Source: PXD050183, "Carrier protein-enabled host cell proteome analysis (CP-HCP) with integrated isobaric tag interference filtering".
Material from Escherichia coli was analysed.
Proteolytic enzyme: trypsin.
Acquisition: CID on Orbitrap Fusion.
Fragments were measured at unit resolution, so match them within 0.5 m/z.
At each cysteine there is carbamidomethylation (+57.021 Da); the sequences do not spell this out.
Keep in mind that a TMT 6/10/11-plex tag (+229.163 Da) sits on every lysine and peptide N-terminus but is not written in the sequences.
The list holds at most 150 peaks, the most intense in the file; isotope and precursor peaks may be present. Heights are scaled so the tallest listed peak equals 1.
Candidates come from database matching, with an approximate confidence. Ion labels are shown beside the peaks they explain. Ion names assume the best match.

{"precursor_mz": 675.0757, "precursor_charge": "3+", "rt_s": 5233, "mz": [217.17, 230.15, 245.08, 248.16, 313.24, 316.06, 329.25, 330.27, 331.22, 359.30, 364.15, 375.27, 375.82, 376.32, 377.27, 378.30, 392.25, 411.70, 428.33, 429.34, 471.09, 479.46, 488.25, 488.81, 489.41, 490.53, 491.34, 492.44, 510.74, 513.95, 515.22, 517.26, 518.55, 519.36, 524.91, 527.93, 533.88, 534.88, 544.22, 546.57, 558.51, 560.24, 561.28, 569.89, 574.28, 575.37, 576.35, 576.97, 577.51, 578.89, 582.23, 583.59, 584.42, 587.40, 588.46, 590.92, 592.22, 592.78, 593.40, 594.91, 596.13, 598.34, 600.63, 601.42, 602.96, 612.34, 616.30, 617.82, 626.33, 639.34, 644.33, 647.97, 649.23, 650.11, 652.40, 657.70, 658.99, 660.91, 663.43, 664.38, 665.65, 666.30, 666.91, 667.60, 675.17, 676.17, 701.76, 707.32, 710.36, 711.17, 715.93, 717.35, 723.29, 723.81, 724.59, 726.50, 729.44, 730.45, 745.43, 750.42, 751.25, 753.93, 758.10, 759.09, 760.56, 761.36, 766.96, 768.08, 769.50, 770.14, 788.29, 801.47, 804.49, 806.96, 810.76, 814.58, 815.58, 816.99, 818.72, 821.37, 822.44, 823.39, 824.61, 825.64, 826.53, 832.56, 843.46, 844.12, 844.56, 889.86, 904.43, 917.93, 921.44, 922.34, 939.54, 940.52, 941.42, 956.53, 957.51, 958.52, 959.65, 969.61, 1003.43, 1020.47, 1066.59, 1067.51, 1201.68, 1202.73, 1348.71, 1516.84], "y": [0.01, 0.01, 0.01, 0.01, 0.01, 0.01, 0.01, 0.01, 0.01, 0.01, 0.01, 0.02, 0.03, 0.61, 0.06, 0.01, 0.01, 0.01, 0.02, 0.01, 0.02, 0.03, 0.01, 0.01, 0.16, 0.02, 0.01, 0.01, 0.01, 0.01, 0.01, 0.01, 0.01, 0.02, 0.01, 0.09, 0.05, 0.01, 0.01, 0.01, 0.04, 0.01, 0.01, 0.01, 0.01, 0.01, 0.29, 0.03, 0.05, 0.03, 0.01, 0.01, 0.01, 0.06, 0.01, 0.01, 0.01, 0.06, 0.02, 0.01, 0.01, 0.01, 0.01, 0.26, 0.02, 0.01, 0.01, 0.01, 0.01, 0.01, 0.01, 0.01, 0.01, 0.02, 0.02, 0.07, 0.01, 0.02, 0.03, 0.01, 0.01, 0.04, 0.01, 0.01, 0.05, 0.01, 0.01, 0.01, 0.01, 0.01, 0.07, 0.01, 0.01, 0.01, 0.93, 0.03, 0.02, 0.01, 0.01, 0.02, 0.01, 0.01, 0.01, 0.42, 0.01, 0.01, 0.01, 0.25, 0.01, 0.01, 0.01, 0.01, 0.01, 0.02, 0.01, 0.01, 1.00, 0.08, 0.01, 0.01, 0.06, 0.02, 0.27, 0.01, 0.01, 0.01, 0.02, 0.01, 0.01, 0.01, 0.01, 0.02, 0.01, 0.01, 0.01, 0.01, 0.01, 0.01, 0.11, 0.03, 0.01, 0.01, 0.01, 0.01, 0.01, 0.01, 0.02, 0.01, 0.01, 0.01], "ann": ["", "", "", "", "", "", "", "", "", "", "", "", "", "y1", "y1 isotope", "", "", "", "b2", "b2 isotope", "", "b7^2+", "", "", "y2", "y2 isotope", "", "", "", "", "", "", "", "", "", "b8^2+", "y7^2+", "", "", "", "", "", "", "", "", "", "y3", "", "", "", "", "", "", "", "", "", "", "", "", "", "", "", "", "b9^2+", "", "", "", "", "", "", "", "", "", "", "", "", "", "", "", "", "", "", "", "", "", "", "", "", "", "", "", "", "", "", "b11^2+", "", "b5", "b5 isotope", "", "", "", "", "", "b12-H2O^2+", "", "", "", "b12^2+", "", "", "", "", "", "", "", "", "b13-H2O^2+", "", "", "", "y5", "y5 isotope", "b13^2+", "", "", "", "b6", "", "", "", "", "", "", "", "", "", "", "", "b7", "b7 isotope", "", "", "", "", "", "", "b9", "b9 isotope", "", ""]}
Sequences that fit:
#1 VVSTLNNPFFVSLK (confident)
Modified residues: only the fixed ones; Chemical formula: C90[13C]8H157N19[15N]2O24; Monoisotopic mass: 2022.1919 Da; Matched intensity: 77%; Cleavages seen: 9 of 13; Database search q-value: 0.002; Protein: Ribose import binding protein RbsB (rbsB, P02925); Protein positions: 32-45; Precursor neutral mass: 2022.205 Da; Cleavage: one end was not made by the enzyme; Residues whose order the peaks leave open: V1-V2, S3-L5, F10-V11